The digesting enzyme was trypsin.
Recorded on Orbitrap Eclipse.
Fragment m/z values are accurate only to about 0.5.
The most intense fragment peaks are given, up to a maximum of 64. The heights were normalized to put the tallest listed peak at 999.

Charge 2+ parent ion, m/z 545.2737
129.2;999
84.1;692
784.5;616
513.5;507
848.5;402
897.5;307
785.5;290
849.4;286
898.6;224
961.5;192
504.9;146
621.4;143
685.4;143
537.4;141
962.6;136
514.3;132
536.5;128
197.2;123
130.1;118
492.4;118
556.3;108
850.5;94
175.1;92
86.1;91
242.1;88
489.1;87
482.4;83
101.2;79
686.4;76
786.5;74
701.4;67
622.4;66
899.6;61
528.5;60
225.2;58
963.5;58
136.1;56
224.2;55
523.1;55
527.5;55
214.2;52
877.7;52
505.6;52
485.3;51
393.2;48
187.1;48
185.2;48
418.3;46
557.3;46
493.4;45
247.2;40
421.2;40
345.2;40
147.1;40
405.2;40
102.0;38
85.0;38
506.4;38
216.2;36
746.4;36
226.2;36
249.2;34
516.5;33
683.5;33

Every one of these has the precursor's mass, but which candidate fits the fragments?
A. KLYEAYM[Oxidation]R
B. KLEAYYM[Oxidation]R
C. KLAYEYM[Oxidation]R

Pick A, KLYEAYM[Oxidation]R. Matching b and y ions: 8 for A, 5 for B and 5 for C.

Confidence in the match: 0.99
Fragment assignments: 86.1 is imm. L/I; 101.2 is a1; 136.1 is imm. Y; 175.1 is y1; 214.2 is a2; 224.2 is b2-H2O; 225.2 is b2-NH3; 242.1 is b2; 405.2 is b3; 485.3 is y3; 516.5 is b4-H2O; 536.5 is prec-H2O++; 556.3 is y4; 557.3 is y4 iso1; 685.4 is y5; 686.4 is y5 iso1; 848.5 is y6; 897.5 is b7-H2O; 898.6 is b7-H2O iso1; 961.5 is y7; 962.6 is y7 iso1